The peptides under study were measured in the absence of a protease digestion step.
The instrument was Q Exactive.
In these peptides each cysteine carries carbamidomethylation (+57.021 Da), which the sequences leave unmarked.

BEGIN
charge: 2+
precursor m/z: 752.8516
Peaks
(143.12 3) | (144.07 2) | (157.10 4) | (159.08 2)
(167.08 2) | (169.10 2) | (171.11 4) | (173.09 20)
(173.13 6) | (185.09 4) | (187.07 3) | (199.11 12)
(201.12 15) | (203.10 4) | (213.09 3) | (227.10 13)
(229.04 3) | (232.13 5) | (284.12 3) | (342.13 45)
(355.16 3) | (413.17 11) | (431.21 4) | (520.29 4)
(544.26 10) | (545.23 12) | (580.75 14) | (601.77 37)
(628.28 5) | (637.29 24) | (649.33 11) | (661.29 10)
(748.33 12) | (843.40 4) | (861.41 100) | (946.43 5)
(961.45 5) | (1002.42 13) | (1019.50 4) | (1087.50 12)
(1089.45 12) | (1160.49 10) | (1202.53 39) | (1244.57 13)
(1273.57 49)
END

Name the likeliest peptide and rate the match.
{"LSYREPDPEDAVGG": "confident"}

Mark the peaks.
int. AV-CO (143.12), int. VG (157.10), int. DA-CO (159.08), int. AV (171.11), a2 (173.13), int. PD-CO (185.09), int. DA (187.07), int. EP-CO (199.11), b2 (201.12), int. PD (213.09), int. EP (227.10), y3 (232.13), int. EPD (342.13), int. PEDA (413.17), b7++ (431.21), b4 (520.29), b9++ (544.26), b10++ (601.77), b11-H2O++ (628.28), b11++ (637.29), b5 (649.33), b7-H2O (843.40), b7 (861.41), b9 (1087.50), b10 (1202.53), b11 (1273.57)

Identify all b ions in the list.
b2, b4, b5, b7, b9, b10 and b11.